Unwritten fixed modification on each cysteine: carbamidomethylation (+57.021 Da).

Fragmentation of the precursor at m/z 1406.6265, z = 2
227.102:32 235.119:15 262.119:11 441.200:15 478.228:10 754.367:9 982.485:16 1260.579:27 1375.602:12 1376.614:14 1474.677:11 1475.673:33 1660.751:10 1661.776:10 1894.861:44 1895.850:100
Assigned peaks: 227.102: internal PE, 235.119: internal PH, 262.119: b(2), 441.200: internal PEVD, 478.228: y(4), 754.367: y(6), 982.485: y(8), 1260.579: y(10), 1375.602: y(11), 1376.614: y(11) M+1, 1474.677: y(12), 1660.751: y(13), 1894.861: y(15)
Interpretation: FNPEVDSEPHWVDYDVELYSTDR 0.90
PTMs: none | Chemical formula: C126H174N30O44 | Theoretical neutral mass: 2811.2300 Da | Mass error: +3.0 ppm | Backbone bonds with an ion: 9 of 22 | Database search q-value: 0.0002 | Observed mass: 2811.238 Da

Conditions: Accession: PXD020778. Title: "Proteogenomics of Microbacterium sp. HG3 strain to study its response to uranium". The sample is from Microbacterium sp. Sample conditions: strain: HG3. Enzyme: trypsin. Mass spectrometer used: Q Exactive HF.